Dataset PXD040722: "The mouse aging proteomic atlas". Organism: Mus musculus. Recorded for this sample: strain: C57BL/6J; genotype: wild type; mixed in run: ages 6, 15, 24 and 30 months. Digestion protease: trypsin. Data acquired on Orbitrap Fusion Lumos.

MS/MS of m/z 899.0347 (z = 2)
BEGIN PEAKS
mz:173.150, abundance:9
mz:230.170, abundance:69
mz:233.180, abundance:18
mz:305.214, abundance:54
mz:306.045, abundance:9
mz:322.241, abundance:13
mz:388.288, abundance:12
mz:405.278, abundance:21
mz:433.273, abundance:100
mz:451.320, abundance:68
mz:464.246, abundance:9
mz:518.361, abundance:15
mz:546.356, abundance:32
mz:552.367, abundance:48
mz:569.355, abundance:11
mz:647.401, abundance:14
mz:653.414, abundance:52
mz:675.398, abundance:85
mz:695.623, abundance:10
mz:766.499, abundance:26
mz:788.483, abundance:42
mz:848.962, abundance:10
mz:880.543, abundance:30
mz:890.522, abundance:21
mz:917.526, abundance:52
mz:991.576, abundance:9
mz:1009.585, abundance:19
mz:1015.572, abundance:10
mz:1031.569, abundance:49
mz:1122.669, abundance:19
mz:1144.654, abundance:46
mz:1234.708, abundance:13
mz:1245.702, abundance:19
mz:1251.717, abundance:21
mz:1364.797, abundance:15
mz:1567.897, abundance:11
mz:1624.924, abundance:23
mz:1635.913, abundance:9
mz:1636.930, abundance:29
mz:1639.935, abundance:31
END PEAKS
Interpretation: [TMTpro]-QLELENLTTK[TMTpro] (99%)
Modified residues: a TMTpro tag on the N-terminus and a TMTpro tag on K10; Precursor error: +0.4 ppm; Bond coverage: 9 of 9; Protein: Tyrosine-protein phosphatase non-receptor type 1 (Ptpn1, P35821); Location: 157-166; Protein's organism: Mus musculus; Order not shown by the fragments: none
Assigned peaks:
BEGIN PEAKS
mz:173.150, abundance:9, annotation:?
mz:230.170, abundance:69, annotation:?
mz:233.180, abundance:18, annotation:?
mz:305.214, abundance:54, annotation:intact tag
mz:306.045, abundance:9, annotation:?
mz:322.241, abundance:13, annotation:?
mz:388.288, abundance:12, annotation:?
mz:405.278, abundance:21, annotation:a1
mz:433.273, abundance:100, annotation:b1
mz:451.320, abundance:68, annotation:y1
mz:464.246, abundance:9, annotation:?
mz:518.361, abundance:15, annotation:a2
mz:546.356, abundance:32, annotation:b2
mz:552.367, abundance:48, annotation:y2
mz:569.355, abundance:11, annotation:?
mz:647.401, abundance:14, annotation:a3
mz:653.414, abundance:52, annotation:y3
mz:675.398, abundance:85, annotation:b3
mz:695.623, abundance:10, annotation:?
mz:766.499, abundance:26, annotation:y4
mz:788.483, abundance:42, annotation:b4
mz:848.962, abundance:10, annotation:?
mz:880.543, abundance:30, annotation:y5
mz:890.522, abundance:21, annotation:precursor-NH3^2
mz:917.526, abundance:52, annotation:b5
mz:991.576, abundance:9, annotation:y6-H2O
mz:1009.585, abundance:19, annotation:y6
mz:1015.572, abundance:10, annotation:?
mz:1031.569, abundance:49, annotation:b6
mz:1122.669, abundance:19, annotation:y7
mz:1144.654, abundance:46, annotation:b7
mz:1234.708, abundance:13, annotation:?
mz:1245.702, abundance:19, annotation:b8
mz:1251.717, abundance:21, annotation:y8
mz:1364.797, abundance:15, annotation:y9
mz:1567.897, abundance:11, annotation:?
mz:1624.924, abundance:23, annotation:?
mz:1635.913, abundance:9, annotation:?
mz:1636.930, abundance:29, annotation:?
mz:1639.935, abundance:31, annotation:?
END PEAKS